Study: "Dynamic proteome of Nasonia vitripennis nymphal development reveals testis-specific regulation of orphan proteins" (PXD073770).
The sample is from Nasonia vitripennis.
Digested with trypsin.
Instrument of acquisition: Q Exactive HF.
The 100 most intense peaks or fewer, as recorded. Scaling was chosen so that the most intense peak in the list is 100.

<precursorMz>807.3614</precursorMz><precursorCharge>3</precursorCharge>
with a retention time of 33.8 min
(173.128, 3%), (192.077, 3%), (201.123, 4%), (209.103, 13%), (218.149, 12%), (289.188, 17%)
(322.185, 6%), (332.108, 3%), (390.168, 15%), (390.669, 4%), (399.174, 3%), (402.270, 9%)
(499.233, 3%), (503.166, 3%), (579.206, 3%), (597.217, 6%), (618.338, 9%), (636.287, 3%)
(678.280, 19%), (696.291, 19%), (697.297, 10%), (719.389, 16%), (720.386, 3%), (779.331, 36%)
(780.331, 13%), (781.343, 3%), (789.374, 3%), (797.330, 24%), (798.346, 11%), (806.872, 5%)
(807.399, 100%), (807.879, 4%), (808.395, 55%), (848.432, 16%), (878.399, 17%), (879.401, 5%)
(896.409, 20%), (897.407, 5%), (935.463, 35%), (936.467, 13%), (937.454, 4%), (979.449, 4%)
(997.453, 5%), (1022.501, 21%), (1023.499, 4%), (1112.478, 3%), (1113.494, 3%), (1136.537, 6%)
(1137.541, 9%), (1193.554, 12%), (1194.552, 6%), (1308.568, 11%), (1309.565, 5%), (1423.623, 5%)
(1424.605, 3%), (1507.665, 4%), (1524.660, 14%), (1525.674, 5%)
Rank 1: AHADDSVTVTDN[Deamidated]GNSSETSEIAAK (prob. 98%)
Modifications: deamidation on N12
Chemical formula: C96H154N28O45
Precursor error: +0.0 ppm
Explained intensity: 67%
Cleavages seen: 17 of 23
Neutral mass: 2419.062 Da
Order not shown by the fragments: A1-H2, A3-S6, S19-E20, A23-K24
Fragment assignments:
- 779.331: b8-H2O
- 935.463: y9
- 797.330: b8
- 1022.501: y10
- 896.409: b9
- 696.291: b7
- 678.280: b7-H2O
- 289.188: y3
- 878.399: b9-H2O
- 848.432: y8
- 719.389: y7
- 390.168: b8-H2O^2
- 1524.660: y15
- 209.103: b2
- 780.331: b8-H2O+i
- 936.467: y9+i
- 1193.554: y12
- 218.149: y2
- 1308.568: y13
- 697.297: b7+i
- 402.270: y4
- 618.338: y6
- 1136.537: y11
- 597.217: b6
- 1194.552: y12+i
- 1525.674: y15+i
- 1423.623: y14
- 1309.565: y13+i
- 879.401: b9-H2O+i
- 997.453: b10
- 897.407: b9+i
- 201.123: y2-NH3
- 1023.499: y10+i
- 390.669: b8-H2O^2+i
- 979.449: b10-H2O
- 1112.478: b11
- 579.206: b6-H2O
- 399.174: b8^2
- 499.233: b10^2
- 720.386: y7+i
- 332.108: int TDN[Deamidated]